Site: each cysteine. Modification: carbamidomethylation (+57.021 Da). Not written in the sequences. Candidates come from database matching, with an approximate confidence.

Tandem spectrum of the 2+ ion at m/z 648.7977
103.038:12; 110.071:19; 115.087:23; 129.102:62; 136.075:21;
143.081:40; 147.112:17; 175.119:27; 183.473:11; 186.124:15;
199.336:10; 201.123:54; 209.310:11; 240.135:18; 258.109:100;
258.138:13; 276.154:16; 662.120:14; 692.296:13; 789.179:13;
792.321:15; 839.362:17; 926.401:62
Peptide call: AADLSFCQQEK
Match confidence: secure
Formula: C54H85N15O20S | Monoisotopic mass: 1295.5816 Da | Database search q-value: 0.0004 | From protein: Thrombospondin type-1 domain-containing protein 7A (THSD7A, Q9UPZ6) | Species: Homo sapiens
Assignments: 147.112 -> y1 | 276.154 -> y2 | 692.296 -> y5 | 839.362 -> y6 | 926.401 -> y7 | 143.081 -> b2 | 258.109 -> b3 | 129.102 -> y1-H2O | 115.087 -> a2 | 201.123 -> LS internal

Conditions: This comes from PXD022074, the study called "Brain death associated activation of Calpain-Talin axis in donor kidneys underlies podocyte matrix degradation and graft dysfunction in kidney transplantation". Organism: Homo sapiens. For digestion, trypsin was used. For these measurements the instrument was Q Exactive HF.